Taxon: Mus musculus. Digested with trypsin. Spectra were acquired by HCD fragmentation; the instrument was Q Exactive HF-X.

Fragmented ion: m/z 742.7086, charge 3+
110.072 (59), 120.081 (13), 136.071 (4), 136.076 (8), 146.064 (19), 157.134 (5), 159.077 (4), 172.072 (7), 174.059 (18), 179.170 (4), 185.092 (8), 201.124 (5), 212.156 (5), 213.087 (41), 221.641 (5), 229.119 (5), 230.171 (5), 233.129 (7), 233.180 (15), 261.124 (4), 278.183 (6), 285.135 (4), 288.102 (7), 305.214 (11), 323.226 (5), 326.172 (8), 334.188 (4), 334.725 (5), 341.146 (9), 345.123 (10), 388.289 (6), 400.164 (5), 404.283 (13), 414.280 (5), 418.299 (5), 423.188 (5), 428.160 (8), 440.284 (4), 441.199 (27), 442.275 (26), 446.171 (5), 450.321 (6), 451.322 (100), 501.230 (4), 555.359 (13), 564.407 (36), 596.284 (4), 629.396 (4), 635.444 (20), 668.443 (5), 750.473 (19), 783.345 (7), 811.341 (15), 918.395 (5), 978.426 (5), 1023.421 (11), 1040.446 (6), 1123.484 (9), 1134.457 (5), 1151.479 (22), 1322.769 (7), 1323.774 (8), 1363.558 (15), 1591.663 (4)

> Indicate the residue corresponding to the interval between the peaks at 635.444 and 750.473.
For a gap of 115.029, the match is aspartate (D), with residue mass 115.027.

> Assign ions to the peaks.
110.07 imm(H), 146.06 a1, 159.08 internal GT, 172.07 internal NG, 174.06 b1, 185.09 internal PD-CO, 201.12 internal LD-CO, 213.09 internal PD, 229.12 internal LD, 288.10 b2, 305.21 cleaved tag, 326.17 internal PDL, 341.15 internal PDQ, 345.12 b3, 428.16 b4-H2O, 441.20 internal PDLD, 446.17 b4, 451.32 y1, 564.41 y2, 635.44 y3, 750.47 y4, 783.35 a7, 811.34 b7, 1023.42 b9, 1123.48 a10, 1134.46 b10-NH3, 1151.48 b10, 1363.56 b12, 1591.66 b14

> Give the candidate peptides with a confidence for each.
#1 [+42.0106]-MNGTLDHPDQPDLDAIK[+304.2071], confident, 99%

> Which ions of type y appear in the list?
y1, y2, y3 and y4.

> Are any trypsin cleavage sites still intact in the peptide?
No, none.

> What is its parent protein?
CUGBP Elav-like family member 1 (Celf1, P28659), residues 1 to 17.

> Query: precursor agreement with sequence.
The calculated m/z is 742.7059, so the error is +3.6 ppm.